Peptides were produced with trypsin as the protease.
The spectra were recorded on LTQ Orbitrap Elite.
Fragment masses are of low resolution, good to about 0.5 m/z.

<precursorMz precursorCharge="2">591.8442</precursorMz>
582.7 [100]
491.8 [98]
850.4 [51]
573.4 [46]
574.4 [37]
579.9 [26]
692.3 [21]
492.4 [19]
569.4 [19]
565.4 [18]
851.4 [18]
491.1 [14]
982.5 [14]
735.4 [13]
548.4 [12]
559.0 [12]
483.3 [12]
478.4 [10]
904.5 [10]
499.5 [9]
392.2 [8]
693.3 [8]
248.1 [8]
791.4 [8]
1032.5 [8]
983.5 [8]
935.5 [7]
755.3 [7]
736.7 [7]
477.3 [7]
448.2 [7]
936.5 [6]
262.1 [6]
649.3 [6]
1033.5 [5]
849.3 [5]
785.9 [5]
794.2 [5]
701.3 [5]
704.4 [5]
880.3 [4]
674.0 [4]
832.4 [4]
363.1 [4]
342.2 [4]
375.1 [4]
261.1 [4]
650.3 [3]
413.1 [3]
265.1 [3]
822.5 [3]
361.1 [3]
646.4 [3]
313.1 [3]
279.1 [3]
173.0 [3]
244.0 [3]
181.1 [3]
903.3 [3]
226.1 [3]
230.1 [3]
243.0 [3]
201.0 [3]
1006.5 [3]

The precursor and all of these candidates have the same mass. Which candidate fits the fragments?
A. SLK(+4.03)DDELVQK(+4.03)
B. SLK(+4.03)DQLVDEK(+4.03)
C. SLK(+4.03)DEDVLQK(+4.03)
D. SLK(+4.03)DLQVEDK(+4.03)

Answer: C, SLK(+4.03)DEDVLQK(+4.03).

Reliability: 99%
Fragment assignments: 173.0 (a2), 201.0 (b2), 261.1 (y2-H2O), 262.1 (y2-NH3), 279.1 (y2), 392.2 (y3), 448.2 (b4), 491.8 (y8 2+), 548.4 (y9 2+), 582.7 (precursor-H2O 2+), 692.3 (b6), 693.3 (b6 13C), 735.4 (y6), 791.4 (b7), 832.4 (y7-H2O), 850.4 (y7), 851.4 (y7 13C), 904.5 (b8), 982.5 (y8), 983.5 (y8 13C), 1032.5 (b9), 1033.5 (b9 13C)